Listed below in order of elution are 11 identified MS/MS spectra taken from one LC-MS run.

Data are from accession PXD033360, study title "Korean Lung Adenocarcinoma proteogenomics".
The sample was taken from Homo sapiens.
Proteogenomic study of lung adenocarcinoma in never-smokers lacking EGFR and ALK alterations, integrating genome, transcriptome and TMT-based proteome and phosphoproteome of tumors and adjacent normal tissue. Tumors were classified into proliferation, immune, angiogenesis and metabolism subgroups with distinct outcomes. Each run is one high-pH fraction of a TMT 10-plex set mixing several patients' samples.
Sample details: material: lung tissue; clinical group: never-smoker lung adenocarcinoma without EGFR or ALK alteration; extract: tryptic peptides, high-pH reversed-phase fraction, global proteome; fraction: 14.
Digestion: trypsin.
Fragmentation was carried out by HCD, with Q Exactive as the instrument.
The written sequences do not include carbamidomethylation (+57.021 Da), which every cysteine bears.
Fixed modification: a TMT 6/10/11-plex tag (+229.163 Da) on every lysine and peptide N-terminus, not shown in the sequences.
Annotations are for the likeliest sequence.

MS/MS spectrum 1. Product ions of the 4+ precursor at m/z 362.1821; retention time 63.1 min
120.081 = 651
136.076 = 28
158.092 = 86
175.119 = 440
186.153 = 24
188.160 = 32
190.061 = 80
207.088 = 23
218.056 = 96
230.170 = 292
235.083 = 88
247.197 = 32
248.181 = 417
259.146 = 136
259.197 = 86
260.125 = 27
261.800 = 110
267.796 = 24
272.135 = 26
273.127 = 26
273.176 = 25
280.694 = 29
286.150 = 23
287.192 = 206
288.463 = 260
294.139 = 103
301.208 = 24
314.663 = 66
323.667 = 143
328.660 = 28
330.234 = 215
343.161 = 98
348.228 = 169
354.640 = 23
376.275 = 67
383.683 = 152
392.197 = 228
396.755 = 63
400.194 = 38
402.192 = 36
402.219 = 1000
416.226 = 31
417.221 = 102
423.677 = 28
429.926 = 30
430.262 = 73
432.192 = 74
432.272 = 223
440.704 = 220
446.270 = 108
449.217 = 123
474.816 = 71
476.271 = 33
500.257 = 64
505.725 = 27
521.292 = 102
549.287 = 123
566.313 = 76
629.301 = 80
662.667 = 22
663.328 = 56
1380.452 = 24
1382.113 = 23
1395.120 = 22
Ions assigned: 402.22 -> b2+, 120.08 -> imm F, 175.12 -> y1+, 230.17 -> whole tag, 392.20 -> y6++, 440.70 -> y7-NH3++, 287.19 -> b1+, 383.68 -> y6-NH3++, 323.67 -> y5++, 259.15 -> y4++, 549.29 -> b3+, 449.22 -> y7++, 261.80 -> y6+++, 521.29 -> a3+, 158.09 -> y1-NH3+, 259.20 -> a1+, 629.30 -> y5-NH3+, 314.66 -> y5-H2O++, 500.26 -> y4-NH3+, 663.33 -> b4+, 286.15 -> y2-H2O+
Best hit: GDFNHERGER
ID confidence: 99%
Alternatives: nothing close
Modifications: only the fixed ones
Elemental formula: C57[13C]4H93N20[15N]O20
Protein's organism: Homo sapiens
Order taken from the database: R7-E9

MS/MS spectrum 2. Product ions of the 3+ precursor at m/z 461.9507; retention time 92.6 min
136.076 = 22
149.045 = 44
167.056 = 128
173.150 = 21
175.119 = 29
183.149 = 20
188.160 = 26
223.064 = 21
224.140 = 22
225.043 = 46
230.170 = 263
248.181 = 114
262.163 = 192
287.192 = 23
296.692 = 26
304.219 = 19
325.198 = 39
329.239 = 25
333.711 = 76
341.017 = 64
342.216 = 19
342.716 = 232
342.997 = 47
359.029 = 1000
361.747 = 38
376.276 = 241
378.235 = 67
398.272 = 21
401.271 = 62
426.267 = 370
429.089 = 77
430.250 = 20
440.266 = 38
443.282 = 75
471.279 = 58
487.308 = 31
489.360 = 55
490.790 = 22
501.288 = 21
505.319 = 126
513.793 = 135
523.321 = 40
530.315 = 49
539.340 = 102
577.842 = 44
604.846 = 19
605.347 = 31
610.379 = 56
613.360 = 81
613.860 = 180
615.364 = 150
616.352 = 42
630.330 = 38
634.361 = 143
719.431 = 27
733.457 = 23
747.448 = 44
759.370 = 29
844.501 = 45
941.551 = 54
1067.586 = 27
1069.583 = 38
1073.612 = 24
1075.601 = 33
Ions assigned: 426.27 -> b2-NH3+, 230.17 -> whole tag, 376.28 -> y1+, 262.16 -> b3-NH3++, 634.36 -> y3+, 505.32 -> y2+, 471.28 -> y6++, 941.55 -> y6+, 844.50 -> y5+, 747.45 -> y4+, 616.35 -> y3-H2O+, 523.32 -> b3-NH3+, 440.27 -> b6++, 487.31 -> y2-H2O+, 287.19 -> b1+, 733.46 -> b5-NH3+
Best hit: GRPPLEEK
ID confidence: 99%
Alternatives: nothing close
Modifications: only the fixed ones
Elemental formula: C56[13C]8H108N14[15N]2O17
Protein's organism: Homo sapiens
Order taken from the database: none

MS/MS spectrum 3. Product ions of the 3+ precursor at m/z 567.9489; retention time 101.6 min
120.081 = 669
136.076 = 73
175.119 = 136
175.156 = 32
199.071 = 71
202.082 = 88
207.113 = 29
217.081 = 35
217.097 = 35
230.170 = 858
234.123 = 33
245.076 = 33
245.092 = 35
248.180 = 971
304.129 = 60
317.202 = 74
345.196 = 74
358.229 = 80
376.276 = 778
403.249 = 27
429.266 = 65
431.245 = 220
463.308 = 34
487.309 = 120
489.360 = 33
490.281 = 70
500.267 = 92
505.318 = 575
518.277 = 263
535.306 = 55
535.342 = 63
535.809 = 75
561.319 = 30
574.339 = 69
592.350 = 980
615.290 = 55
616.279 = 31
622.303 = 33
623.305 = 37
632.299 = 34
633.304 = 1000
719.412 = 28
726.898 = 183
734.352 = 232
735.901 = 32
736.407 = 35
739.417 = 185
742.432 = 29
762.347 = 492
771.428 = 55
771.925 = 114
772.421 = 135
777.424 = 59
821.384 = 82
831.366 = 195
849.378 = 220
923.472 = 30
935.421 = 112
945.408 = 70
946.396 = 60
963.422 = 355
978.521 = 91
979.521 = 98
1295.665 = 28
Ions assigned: 633.30 -> b4+, 592.35 -> y3+, 230.17 -> whole tag, 376.28 -> y1+, 120.08 -> imm F, 505.32 -> y2+, 762.35 -> b5+, 963.42 -> b7+, 518.28 -> b3+, 734.35 -> a5+, 849.38 -> b6+, 431.25 -> b2+, 831.37 -> b6-H2O+, 739.42 -> y4+, 487.31 -> y2-H2O+, 935.42 -> a7+, 500.27 -> b3-H2O+, 202.08 -> internal-NS, 821.38 -> a6+, 317.20 -> b1+, 199.07 -> internal-ES-H2O, 490.28 -> a3+, 945.41 -> b7-H2O+, 574.34 -> y3-H2O+, 946.40 -> b7-NH3+, 615.29 -> b4-H2O+, 217.08 -> internal-ES, 245.08 -> internal-DE, 616.28 -> b4-NH3+, 923.47 -> y6-NH3+, 403.25 -> a2+
Best hit: SNSDESNFSEK
ID confidence: 99%
Alternatives: nothing close
Modifications: only the fixed ones
Elemental formula: C65[13C]8H114N16[15N]2O28
Protein's organism: Homo sapiens
Order taken from the database: none

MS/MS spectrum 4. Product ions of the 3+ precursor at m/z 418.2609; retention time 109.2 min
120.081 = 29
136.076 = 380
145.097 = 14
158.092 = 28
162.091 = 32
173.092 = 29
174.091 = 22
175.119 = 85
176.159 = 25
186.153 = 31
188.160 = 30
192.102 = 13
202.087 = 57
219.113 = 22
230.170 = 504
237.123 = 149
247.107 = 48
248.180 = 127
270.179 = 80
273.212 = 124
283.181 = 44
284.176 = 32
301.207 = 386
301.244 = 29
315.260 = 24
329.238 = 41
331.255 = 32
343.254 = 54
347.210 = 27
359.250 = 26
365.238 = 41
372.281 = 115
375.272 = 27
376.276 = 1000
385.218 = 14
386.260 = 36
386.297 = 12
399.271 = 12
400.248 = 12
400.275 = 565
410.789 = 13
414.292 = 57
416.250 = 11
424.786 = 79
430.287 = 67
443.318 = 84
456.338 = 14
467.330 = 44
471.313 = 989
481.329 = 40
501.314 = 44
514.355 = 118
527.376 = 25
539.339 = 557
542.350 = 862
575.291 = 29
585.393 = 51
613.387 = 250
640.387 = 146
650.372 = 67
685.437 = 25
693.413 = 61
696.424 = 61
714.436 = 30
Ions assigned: 376.28 -> y1+, 471.31 -> b3+, 542.35 -> b4+, 400.28 -> b2+, 539.34 -> y2+, 230.17 -> whole tag, 301.21 -> b1+, 136.08 -> imm Y, 613.39 -> b5+, 640.39 -> y3+, 273.21 -> a1+, 514.36 -> a4+, 372.28 -> a2+, 443.32 -> a3+, 693.41 -> y4-H2O+, 696.42 -> b6-H2O+, 585.39 -> a5+, 714.44 -> b6+, 173.09 -> internal-AT, 347.21 -> y4-H2O++, 359.25 -> y1-NH3+, 145.10 -> internal-AT-CO
Best hit: AVAAATYK
ID confidence: 99%
Alternatives: nothing close
Modifications: only the fixed ones
Elemental formula: C52[13C]8H99N11[15N]2O15
Protein's organism: Homo sapiens
Order taken from the database: none

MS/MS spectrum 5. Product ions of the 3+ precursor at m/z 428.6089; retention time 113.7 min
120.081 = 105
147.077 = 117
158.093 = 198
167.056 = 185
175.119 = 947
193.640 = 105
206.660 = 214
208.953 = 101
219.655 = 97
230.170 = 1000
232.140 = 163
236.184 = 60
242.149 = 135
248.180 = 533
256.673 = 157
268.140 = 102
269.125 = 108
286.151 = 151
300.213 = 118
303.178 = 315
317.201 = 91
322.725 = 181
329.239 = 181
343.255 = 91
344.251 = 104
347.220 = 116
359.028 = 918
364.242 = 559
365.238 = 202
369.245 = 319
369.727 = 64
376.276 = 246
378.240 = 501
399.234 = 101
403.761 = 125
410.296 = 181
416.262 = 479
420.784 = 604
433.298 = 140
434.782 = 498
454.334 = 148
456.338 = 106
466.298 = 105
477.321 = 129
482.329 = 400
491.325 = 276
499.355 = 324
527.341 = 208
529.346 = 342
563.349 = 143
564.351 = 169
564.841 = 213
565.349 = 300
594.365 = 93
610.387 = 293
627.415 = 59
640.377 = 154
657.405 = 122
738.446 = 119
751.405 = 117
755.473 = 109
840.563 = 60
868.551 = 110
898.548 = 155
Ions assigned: 230.17 -> whole tag, 175.12 -> y1+, 378.24 -> b4++, 434.78 -> b5++, 416.26 -> y3+, 482.33 -> b2-NH3+, 529.35 -> y4+, 499.36 -> b2+, 303.18 -> y2+, 610.39 -> b3-NH3+, 491.33 -> b6++, 158.09 -> y1-NH3+, 898.55 -> y7+, 640.38 -> y5-NH3+, 286.15 -> y2-NH3+, 657.41 -> y5+, 738.45 -> b4-NH3+, 868.55 -> b5+, 755.47 -> b4+, 193.64 -> b1++, 399.23 -> y3-NH3+, 369.73 -> b4-NH3++, 840.56 -> a5+, 627.42 -> b3+
Best hit: RLQQLLQR
ID confidence: 99%
Alternatives: nothing close
Modifications: only the fixed ones
Elemental formula: C53[13C]4H103N18[15N]O14
Protein's organism: Homo sapiens
Order taken from the database: none

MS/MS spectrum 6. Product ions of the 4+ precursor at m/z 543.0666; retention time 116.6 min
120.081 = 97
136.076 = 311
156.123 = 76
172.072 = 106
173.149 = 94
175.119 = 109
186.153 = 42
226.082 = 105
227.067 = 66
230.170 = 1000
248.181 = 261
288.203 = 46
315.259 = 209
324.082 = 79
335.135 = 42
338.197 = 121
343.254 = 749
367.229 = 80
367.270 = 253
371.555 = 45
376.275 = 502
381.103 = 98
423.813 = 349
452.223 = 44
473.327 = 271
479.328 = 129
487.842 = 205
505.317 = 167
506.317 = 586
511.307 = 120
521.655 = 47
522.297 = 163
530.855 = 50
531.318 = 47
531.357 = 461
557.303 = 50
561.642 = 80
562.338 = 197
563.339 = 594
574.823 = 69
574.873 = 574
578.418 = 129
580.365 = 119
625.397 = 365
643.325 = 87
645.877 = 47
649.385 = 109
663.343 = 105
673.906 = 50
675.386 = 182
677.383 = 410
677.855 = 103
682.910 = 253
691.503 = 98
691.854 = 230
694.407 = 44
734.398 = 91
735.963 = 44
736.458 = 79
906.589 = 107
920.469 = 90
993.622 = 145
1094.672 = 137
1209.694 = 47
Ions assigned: 230.17 -> whole tag, 343.25 -> b1+, 563.34 -> b3+, 506.32 -> b2+, 574.87 -> y6++, 376.28 -> y1+, 531.36 -> y5++, 677.38 -> b4+, 625.40 -> y7++, 423.81 -> y3++, 136.08 -> imm Y, 367.27 -> y2++, 682.91 -> y8++, 315.26 -> a1+, 487.84 -> y4++, 479.33 -> y4-NH3++, 649.39 -> a4+, 172.07 -> internal-GN, 920.47 -> b6+, 673.91 -> y8-H2O++, 335.14 -> internal-YGN
Best hit: IYGNQDTSSQLKK
ID confidence: 99%
Alternatives: nothing close
Modifications: only the fixed ones
Elemental formula: C87[13C]12H164N21[15N]3O29
Protein's organism: Homo sapiens
Order taken from the database: none

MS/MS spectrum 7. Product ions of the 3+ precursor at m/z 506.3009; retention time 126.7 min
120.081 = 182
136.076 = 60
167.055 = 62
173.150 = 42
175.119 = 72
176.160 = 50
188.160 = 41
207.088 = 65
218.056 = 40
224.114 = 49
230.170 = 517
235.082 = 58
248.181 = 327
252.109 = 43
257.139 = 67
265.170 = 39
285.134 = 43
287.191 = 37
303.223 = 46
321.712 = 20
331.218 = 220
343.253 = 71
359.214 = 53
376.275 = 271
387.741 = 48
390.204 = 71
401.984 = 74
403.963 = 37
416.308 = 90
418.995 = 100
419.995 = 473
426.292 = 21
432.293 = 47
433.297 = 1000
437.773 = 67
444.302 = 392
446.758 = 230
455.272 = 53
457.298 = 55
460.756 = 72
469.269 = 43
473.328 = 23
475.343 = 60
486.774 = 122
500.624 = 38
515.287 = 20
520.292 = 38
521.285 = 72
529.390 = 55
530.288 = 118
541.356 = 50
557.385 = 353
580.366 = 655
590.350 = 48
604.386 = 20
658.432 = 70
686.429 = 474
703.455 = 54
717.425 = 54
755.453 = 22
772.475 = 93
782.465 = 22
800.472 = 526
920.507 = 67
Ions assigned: 433.30 -> y2+, 580.37 -> y3+, 800.47 -> b5+, 230.17 -> whole tag, 686.43 -> b4+, 444.30 -> b2+, 557.39 -> b3+, 376.28 -> y1+, 331.22 -> b1+, 120.08 -> imm F, 772.48 -> a5+, 416.31 -> a2+, 460.76 -> b6-NH3++, 658.43 -> a4+, 920.51 -> b6-NH3+, 257.14 -> internal-HF-CO, 529.39 -> a3+, 717.43 -> y4+, 359.21 -> y4++, 224.11 -> internal-NH-CO, 303.22 -> a1+, 469.27 -> b6++, 285.13 -> internal-HF, 252.11 -> internal-NH, 500.62 -> prec-NH3+++, 782.47 -> b5-H2O+, 426.29 -> b2-H2O+
Best hit: TILENHFGK
ID confidence: 99%
Alternatives: nothing close
Modifications: only the fixed ones
Elemental formula: C64[13C]8H115N15[15N]2O18
Protein's organism: Homo sapiens
Order taken from the database: none

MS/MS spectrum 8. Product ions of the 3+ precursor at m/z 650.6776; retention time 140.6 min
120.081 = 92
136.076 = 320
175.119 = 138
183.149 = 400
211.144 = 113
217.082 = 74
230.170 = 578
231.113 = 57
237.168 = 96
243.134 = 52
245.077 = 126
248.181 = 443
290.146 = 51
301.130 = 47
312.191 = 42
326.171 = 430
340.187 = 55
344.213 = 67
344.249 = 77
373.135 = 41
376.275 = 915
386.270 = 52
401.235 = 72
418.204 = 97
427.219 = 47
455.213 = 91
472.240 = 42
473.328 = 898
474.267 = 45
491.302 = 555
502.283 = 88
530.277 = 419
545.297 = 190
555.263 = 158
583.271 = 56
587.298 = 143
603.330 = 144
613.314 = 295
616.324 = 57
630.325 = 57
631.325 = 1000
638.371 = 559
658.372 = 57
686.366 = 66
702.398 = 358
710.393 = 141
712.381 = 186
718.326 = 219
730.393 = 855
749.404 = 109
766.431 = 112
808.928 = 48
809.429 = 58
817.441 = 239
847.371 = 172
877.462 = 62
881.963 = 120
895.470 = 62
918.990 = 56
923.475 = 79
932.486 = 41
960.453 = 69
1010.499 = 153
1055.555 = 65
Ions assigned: 631.33 -> b4+, 376.28 -> y1+, 730.39 -> b5+, 230.17 -> whole tag, 638.37 -> y3+, 491.30 -> y2+, 326.17 -> internal-PID, 530.28 -> b3+, 183.15 -> internal-PI-CO, 702.40 -> a5+, 613.31 -> b4-H2O+, 712.38 -> b5-H2O+, 1010.50 -> y6+, 603.33 -> a4+, 245.08 -> internal-DE, 211.14 -> internal-PI, 766.43 -> y4+, 749.40 -> y4-NH3+, 120.08 -> imm F, 455.21 -> internal-PIDE, 502.28 -> a3+, 217.08 -> internal-DE-CO, 401.24 -> b2+, 344.21 -> b1+, 1055.56 -> b8+, 895.47 -> y5+, 877.46 -> y5-H2O+, 809.43 -> b6-H2O+, 583.27 -> internal-PIDEQ, 427.22 -> internal-ETVP, 373.14 -> internal-DEQ
Best hit: NGETVPIDEQFDK
ID confidence: 99%
Alternatives: nothing close
Modifications: only the fixed ones
Elemental formula: C80[13C]8H138N18[15N]2O29
Protein's organism: Homo sapiens
Order taken from the database: P6-I7

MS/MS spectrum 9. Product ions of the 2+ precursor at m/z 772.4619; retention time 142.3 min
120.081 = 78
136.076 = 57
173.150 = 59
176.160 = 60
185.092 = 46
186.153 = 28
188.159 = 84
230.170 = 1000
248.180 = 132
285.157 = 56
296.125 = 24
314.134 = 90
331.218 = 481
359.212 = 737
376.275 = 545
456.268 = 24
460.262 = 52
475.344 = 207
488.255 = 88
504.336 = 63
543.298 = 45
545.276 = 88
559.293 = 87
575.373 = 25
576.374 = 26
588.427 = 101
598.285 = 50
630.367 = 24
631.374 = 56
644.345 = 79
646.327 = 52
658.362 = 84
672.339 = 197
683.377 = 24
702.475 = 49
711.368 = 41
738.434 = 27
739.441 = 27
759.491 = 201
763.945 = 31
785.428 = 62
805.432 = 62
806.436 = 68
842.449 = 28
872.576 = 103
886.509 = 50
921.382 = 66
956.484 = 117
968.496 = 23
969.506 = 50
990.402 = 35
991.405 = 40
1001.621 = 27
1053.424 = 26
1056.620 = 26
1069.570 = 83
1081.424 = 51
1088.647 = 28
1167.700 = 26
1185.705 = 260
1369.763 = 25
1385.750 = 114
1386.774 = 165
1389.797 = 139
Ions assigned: 230.17 -> whole tag, 359.21 -> b1+, 376.28 -> y1+, 331.22 -> a1+, 1185.71 -> y9+, 475.34 -> y2+, 759.49 -> y5+, 672.34 -> b4+, 956.48 -> b7+, 872.58 -> y6+, 588.43 -> y3+, 314.13 -> internal-PSE, 1069.57 -> b8+, 644.35 -> a4+, 785.43 -> b5+, 285.16 -> internal-IGN, 598.29 -> internal-PSEIGN, 702.48 -> y4+, 185.09 -> internal-PS, 543.30 -> b3+, 763.95 -> prec-NH3++, 842.45 -> b6+, 1088.65 -> y8+, 1001.62 -> y7+, 1167.70 -> y9-H2O+, 296.13 -> internal-PSE-H2O, 456.27 -> b2+
Best hit: EPSEIGNLVK
ID confidence: 99%
Alternatives: nothing close
Modifications: only the fixed ones
Elemental formula: C63[13C]8H120N14[15N]2O21
Protein's organism: Homo sapiens
Order taken from the database: none

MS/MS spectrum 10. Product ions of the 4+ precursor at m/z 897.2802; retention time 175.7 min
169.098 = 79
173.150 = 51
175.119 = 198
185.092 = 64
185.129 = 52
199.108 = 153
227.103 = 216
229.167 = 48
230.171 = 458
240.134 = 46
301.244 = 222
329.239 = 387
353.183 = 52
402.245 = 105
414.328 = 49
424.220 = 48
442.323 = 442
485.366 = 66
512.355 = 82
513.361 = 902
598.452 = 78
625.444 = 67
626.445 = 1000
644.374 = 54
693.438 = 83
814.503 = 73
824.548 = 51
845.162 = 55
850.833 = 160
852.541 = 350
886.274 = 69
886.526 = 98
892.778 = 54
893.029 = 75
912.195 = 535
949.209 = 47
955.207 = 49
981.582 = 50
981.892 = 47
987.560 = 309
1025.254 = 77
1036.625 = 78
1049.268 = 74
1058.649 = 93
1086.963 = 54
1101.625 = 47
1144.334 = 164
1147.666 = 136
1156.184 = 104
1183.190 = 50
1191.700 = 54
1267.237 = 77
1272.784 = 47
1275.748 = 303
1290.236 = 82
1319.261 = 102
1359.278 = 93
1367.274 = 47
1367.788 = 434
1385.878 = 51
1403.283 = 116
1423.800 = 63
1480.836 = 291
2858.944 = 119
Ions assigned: 626.45 -> b4+, 513.36 -> b3+, 912.20 -> y23+++, 230.17 -> whole tag, 442.32 -> b2+, 1367.79 -> y23++, 329.24 -> b1+, 852.54 -> b6+, 987.56 -> y25+++, 1275.75 -> b11+, 1480.84 -> y25++, 301.24 -> a1+, 227.10 -> internal-PE, 175.12 -> y1+, 850.83 -> y21+++, 199.11 -> internal-PT, 1147.67 -> y18-NH3++, 402.25 -> y3+, 1156.18 -> y18++, 1319.26 -> y22++, 1058.65 -> y7+, 1359.28 -> y23-NH3++, 693.44 -> y10++, 169.10 -> internal-PA, 598.45 -> a4+, 1036.63 -> b8+, 1025.25 -> y26+++, 1267.24 -> y21-NH3++, 893.03 -> prec-NH3++++, 814.50 -> y12++, 485.37 -> a3+, 185.09 -> internal-PS, 1423.80 -> y24-NH3++, 644.37 -> y5+, 892.78 -> prec-H2O++++, 1191.70 -> y19++, 185.13 -> internal-LA, 353.18 -> internal-PSPA, 1385.88 -> y10+, 824.55 -> a6+, 981.58 -> b24+++, 1183.19 -> y19-NH3++, 955.21 -> y24+++, 414.33 -> a2+, 424.22 -> internal-PSPAA, 1272.78 -> y9+, 240.13 -> internal-PAA
Best hit: VLALPEPSPAAPTLRSELELTLGKLEQVR
ID confidence: 99%
Alternatives: nothing close
Modifications: only the fixed ones
Elemental formula: C156[13C]8H279N39[15N]2O47
Protein's organism: Homo sapiens
Order taken from the database: P9-A10, P12-E17, L18-E19, T21-L22, G23-K24, L25-E26, Q27-V28

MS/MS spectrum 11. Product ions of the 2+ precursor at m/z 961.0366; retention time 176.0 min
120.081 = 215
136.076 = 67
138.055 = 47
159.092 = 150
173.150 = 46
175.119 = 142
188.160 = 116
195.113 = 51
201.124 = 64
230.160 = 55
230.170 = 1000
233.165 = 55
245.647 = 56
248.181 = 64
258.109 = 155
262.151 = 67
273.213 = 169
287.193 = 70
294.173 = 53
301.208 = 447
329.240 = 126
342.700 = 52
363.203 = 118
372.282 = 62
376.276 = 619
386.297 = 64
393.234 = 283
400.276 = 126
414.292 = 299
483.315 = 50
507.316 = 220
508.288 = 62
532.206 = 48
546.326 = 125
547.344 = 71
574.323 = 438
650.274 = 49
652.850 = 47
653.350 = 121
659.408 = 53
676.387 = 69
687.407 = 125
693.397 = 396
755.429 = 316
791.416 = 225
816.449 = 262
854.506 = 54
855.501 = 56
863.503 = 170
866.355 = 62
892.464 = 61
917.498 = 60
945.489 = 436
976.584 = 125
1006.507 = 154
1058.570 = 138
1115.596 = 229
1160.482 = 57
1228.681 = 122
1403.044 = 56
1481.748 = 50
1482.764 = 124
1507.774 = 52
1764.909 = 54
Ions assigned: 230.17 -> whole tag, 376.28 -> y1+, 301.21 -> b1+, 574.32 -> b3+, 945.49 -> b6+, 693.40 -> y3+, 414.29 -> b2+, 816.45 -> b5+, 1115.60 -> b8+, 507.32 -> y2+, 863.50 -> y5+, 273.21 -> a1+, 159.09 -> imm W, 1058.57 -> b7+, 976.58 -> y6+, 546.33 -> a3+, 687.41 -> b4+, 1228.68 -> b9+, 386.30 -> a2+, 917.50 -> a6+, 659.41 -> a4+, 1507.77 -> y10+, 532.21 -> internal-CIEE
Best hit: AICIEEIGIWMK
ID confidence: 99%
Alternatives: nothing close
Modifications: only the fixed ones
Elemental formula: C82[13C]8H147N17[15N]2O22S2
Protein's organism: Homo sapiens
Order taken from the database: none